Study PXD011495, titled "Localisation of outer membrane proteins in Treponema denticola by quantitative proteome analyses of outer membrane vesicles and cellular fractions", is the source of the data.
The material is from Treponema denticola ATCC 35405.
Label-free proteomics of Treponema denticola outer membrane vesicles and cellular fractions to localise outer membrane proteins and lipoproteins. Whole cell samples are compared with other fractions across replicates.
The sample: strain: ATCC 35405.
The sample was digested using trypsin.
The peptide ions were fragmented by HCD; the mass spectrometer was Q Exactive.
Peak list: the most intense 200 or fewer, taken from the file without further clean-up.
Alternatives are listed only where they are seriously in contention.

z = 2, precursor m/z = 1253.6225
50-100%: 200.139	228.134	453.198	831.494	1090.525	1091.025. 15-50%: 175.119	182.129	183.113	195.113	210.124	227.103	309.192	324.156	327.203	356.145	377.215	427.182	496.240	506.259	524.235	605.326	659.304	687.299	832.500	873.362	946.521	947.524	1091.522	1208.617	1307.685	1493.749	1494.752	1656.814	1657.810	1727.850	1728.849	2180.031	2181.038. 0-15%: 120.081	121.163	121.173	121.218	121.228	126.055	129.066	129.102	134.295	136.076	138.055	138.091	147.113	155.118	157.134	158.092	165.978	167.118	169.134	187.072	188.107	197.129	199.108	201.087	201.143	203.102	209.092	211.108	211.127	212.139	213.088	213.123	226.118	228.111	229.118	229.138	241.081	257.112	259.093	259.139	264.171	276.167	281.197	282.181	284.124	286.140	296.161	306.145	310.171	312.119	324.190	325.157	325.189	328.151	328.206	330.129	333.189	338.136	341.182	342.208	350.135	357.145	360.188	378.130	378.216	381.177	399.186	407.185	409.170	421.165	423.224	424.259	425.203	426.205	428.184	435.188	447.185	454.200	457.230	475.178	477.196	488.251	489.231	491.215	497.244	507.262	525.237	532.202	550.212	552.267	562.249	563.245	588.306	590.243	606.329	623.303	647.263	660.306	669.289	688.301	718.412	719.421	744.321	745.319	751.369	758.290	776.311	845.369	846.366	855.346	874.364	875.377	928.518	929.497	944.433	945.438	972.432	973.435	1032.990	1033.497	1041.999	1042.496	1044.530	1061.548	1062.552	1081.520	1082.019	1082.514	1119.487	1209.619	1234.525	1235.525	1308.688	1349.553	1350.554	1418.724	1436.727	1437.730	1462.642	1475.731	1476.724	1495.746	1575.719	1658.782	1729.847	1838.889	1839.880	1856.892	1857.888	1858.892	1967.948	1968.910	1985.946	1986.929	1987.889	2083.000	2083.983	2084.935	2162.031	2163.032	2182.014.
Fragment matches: 1091.025 y(19)^2 M+1, 1090.525 y(19)^2, 228.134 b(2), 200.139 a(2), 453.198 int(PPEE), 831.494 y(7), 1493.749 y(13), 946.521 y(8), 324.156 int(PPE), 524.235 int(PPEEA), 1208.617 y(10), 210.124 b(2)-H2O, 356.145 int(PEE), 377.215 y(3), 1656.814 y(14), 1494.752 y(13) M+1, 605.326 y(5), 227.103 int(PE), 309.192 b(3)-H2O, 427.182 int(PEEA), 2181.038 y(19) M+1, 1307.685 y(11), 327.203 b(3), 506.259 y(4), 1657.810 y(14) M+1, 175.119 y(1), 1727.850 y(15), 2180.031 y(19), 1091.522 y(19)^2 M+2, 687.299 int(PPEEAY), 195.113 int(PP), 947.524 y(8) M+1, 832.500 y(7) M+1, 1728.849 y(15) M+1, 1209.619 y(10) M+1, 1061.548 y(9), 1308.688 y(11) M+1, 2083.000 y(18), 199.108 int(PE-CO), 718.412 y(6), 1436.727 y(12), 454.200 int(PPEE) M+1, 136.076 Y immonium, 211.108 b(2)-NH3, 1856.892 y(16), 169.134 int(VP-CO), 1857.888 y(16) M+1, 525.237 int(PPEEA) M+1, 276.167 y(2), 197.129 int(VP), 1082.019 y(19)-H2O^2 M+1, 1437.730 y(12) M+1, 1041.999 y(18)^2, 1042.496 y(18)^2 M+1, 259.093 int(EE), 1985.946 y(17), 330.129 int(EEA), 590.243 int(PEEAY), 1081.520 y(19)-H2O^2, 1062.552 y(9) M+1, 167.118 int(PP-CO), 606.329 y(5) M+1, 229.138 b(2) M+1, 688.301 int(PPEEAY) M+1, 325.157 int(PPE) M+1, 360.188 y(3)-NH3, 201.143 a(2) M+1, 507.262 y(4) M+1, 120.081 F immonium, 350.135 int(YGE), 378.130 int(FDD), 1495.746 y(13) M+2, 312.119 int(EEA-H2O), 158.092 y(1)-NH3, 259.139 y(2)-NH3, 2163.032 y(19)-NH3, 229.118 int(EV), 286.140 int(GEV), 428.184 int(PEEA) M+1, 357.145 int(PEE) M+1, 378.216 y(3) M+1, 306.145 int(PPE-H2O), 489.231 y(4)-NH3, 241.081 int(EE-H2O), 1729.847 y(15) M+2, 1839.880 y(16)-H2O M+1, 1838.889 y(16)-H2O, 719.421 y(6) M+1, 1418.724 y(12)-H2O, 187.072 int(GE), 328.206 b(3) M+1, 201.087 int(EA), 491.215 int(EVFD), 424.259 b(4), 929.497 y(8)-NH3, 1032.990 y(18)-H2O^2, 2162.031 y(19)-H2O, 1475.731 y(13)-H2O, 211.127 b(2)-H2O M+1, 488.251 y(4)-H2O, 1033.497 y(18)-H2O^2 M+1, 457.230 int(DDLI), 1858.892 y(16) M+2, 928.518 y(8)-H2O, 203.102 int(TT), 423.224 int(VPPE), 1044.530 y(9)-NH3, 1082.514 y(19)-H2O^2 M+2, 477.196 int(VFDD), 1968.910 y(17)-NH3, 647.263 int(PEEAYG), 209.092 int(PE-H2O), 1476.724 y(13)-H2O M+1, 338.136 int(PEE-H2O)
Candidate: QVVPPEEAYGEVFDDLIVETTR (confidence 99%)
Theoretical neutral mass: 2505.2275 Da | Precursor mass error: +1.2 ppm | Intensity explained: 80% | Cleavages seen: 20 of 21 | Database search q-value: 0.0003 | Protein: Peptidyl-prolyl cis-trans isomerase (TDE_1925, Q73LE0) | Protein positions: 60-81 | Organism: Treponema denticola | Observed mass: 2505.230 Da